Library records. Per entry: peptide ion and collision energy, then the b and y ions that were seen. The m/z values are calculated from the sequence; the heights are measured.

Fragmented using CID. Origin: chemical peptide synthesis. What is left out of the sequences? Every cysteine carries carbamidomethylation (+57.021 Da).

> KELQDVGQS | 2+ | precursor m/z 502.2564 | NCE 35
234.108|3.1 <y2>
258.145|7.3 <b2>
291.130|25.0 <y3>
357.195|2.1 <b6++>
371.229|15.6 <b3>
385.706|5.2 <b7++>
390.198|9.4 <y4>
449.735|100.0 <b8++>
614.314|15.6 <b5>
633.284|10.4 <y6>
713.383|100.0 <b6>
746.368|6.2 <y7>
770.404|15.6 <b7>
875.411|1.0 <y8>
898.463|16.7 <b8>

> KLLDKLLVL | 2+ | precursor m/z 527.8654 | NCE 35
231.170|17.0 <y2>
242.186|7.0 <b2>
344.254|2.0 <y3>
355.270|11.0 <b3>
356.242|2.0 <b6++>
407.276|18.0 <y7++>
412.784|8.0 <b7++>
457.338|3.0 <y4>
462.318|100.0 <b8++>
463.818|3.0 <y8++>
470.297|25.0 <b4>
585.433|12.0 <y5>
598.392|6.0 <b5>
700.460|15.0 <y6>
711.476|11.0 <b6>
813.544|42.0 <y7>
824.560|36.0 <b7>
923.629|10.0 <b8>
926.628|37.0 <y8>

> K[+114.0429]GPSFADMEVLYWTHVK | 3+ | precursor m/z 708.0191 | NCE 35
246.181|2.0 <y2>
300.167|7.0 <b2>
383.240|5.0 <y3>
409.196|3.0 <b7++>
417.219|7.0 <y6++>
473.761|4.0 <y7++>
474.716|5.0 <b8++>
484.288|16.0 <y4>
523.295|4.0 <y8++>
539.237|6.0 <b9++>
587.816|5.0 <y9++>
588.771|22.0 <b10++>
631.320|9.0 <b5>
645.313|7.0 <b11++>
653.337|6.0 <y10++>
670.367|100.0 <y5>
702.357|2.0 <b6>
726.845|3.0 <b12++>
746.369|5.0 <y12++>
817.384|10.0 <b7>
819.903|6.0 <y13++>
833.430|45.0 <y6>
863.419|5.0 <y14++>
870.409|3.0 <b14++>
911.945|26.0 <y15++>
938.938|24.0 <b15++>
940.456|11.0 <y16++>
946.515|25.0 <y7>
948.424|12.0 <b8>
988.472|15.0 <b16++>
1045.583|9.0 <y8>
1077.467|9.0 <b9>
1174.625|3.0 <y9>
1176.535|9.0 <b10>
1289.620|3.0 <b11>

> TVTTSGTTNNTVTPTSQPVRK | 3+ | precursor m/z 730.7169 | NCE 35
302.171|2.0 <b3>
456.767|4.0 <y8++>
490.251|1.0 <b5>
499.335|1.0 <y4>
507.291|5.0 <y9++>
664.370|42.0 <y12++>
714.426|7.0 <y6>
721.392|6.0 <y13++>
771.915|6.0 <y14++>
822.439|6.0 <y15++>
850.950|38.0 <y16++>
912.526|1.0 <y8>
944.990|20.0 <y18++>
995.514|100.0 <y19++>

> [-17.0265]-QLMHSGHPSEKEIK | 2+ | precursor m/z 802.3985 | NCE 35
260.197|9.0 <y2>
356.164|2.0 <b3>
387.671|2.0 <b7++>
389.239|4.0 <y3>
415.735|2.0 <y7++>
436.198|3.0 <b8++>
479.714|3.0 <b9++>
484.264|3.0 <y8++>
493.223|17.0 <b4>
512.775|3.0 <y9++>
517.334|16.0 <y4>
544.235|3.0 <b10++>
556.291|3.0 <y10++>
580.255|21.0 <b5>
608.282|16.0 <b11++>
624.820|47.0 <y11++>
637.276|11.0 <b6>
646.377|7.0 <y5>
672.804|19.0 <b12++>
690.340|5.0 <y12++>
729.346|85.0 <b13++>
733.409|13.0 <y6>
746.882|32.0 <y13++>
774.335|100.0 <b7>
830.462|69.0 <y7>
871.388|4.0 <b8>
958.420|3.0 <b9>
967.521|11.0 <y8>
1024.542|19.0 <y9>
1087.463|18.0 <b10>
1111.574|33.0 <y10>
1215.557|14.0 <b11>
1248.633|1.0 <y11>
1344.600|12.0 <b12>
1457.684|15.0 <b13>

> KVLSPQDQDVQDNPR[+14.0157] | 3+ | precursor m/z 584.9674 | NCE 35
171.131|1.0 <b3++>
189.135|2.0 <y1>
228.171|3.0 <b2>
286.187|15.0 <y2>
322.162|12.0 <y5++>
327.203|2.0 <b6++>
341.255|26.0 <b3>
371.696|13.0 <y6++>
384.716|1.0 <b7++>
400.230|18.0 <y3>
428.287|51.0 <b4>
429.209|9.0 <y7++>
448.745|5.0 <b8++>
493.239|11.0 <y8++>
506.259|26.0 <b9++>
515.257|55.0 <y4>
525.340|4.0 <b5>
550.752|9.0 <y9++>
555.793|62.0 <b10++>
614.781|2.0 <y10++>
619.822|29.0 <b11++>
643.316|100.0 <y5>
653.398|9.0 <b6>
663.308|71.0 <y11++>
677.336|23.0 <b12++>
706.824|42.0 <y12++>
734.357|16.0 <b13++>
742.384|13.0 <y6>
763.366|10.0 <y13++>
768.425|10.0 <b7>
812.900|1.0 <y14++>
857.411|10.0 <y7>
896.484|6.0 <b8>
985.470|1.0 <y8>
1011.511|14.0 <b9>
1100.497|1.0 <y9>
1110.579|10.0 <b10>

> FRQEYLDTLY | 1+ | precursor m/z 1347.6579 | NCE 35
561.278|6.0 <b4>
724.341|3.0 <b5>
837.425|4.0 <b6>
952.452|100.0 <b7>
1053.500|4.0 <b8>
1166.584|6.0 <b9>

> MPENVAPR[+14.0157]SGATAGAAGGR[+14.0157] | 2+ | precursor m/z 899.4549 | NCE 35
358.143|2.0 <b3>
374.215|2.0 <y4>
445.252|4.0 <y5>
472.186|3.0 <b4>
498.750|2.0 <b9++>
502.273|4.0 <y6>
527.261|2.0 <b10++>
571.254|7.0 <b5>
573.310|6.0 <y7>
578.813|13.0 <y13++>
614.331|12.0 <y14++>
642.292|7.0 <b6>
663.865|6.0 <y15++>
674.358|5.0 <y8>
677.333|4.0 <b14++>
712.851|9.0 <b15++>
720.887|100.0 <y16++>
739.344|2.0 <b7>
745.395|2.0 <y9>
748.370|4.0 <b16++>
776.880|10.0 <b17++>
785.408|34.0 <y17++>
802.417|15.0 <y10>
805.391|2.0 <b18++>
833.935|7.0 <y18++>
889.449|23.0 <y11>
909.461|4.0 <b8>
996.493|2.0 <b9>
1053.515|2.0 <b10>
1124.552|4.0 <b11>
1156.618|3.0 <y13>
1225.599|3.0 <b12>
1227.655|1.0 <y14>
1296.636|6.0 <b13>
1353.658|3.0 <b14>
1424.695|6.0 <b15>
1495.732|5.0 <b16>
1552.754|2.0 <b17>
1609.775|10.0 <b18>

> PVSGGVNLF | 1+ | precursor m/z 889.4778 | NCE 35
284.160|2.0 <b3>
341.182|2.0 <b4>
393.213|2.0 <y3>
398.203|18.0 <b5>
492.282|1.0 <y4>
497.272|26.0 <b6>
549.303|1.0 <y5>
606.325|4.0 <y6>
611.315|18.0 <b7>
693.357|15.0 <y7>
724.399|100.0 <b8>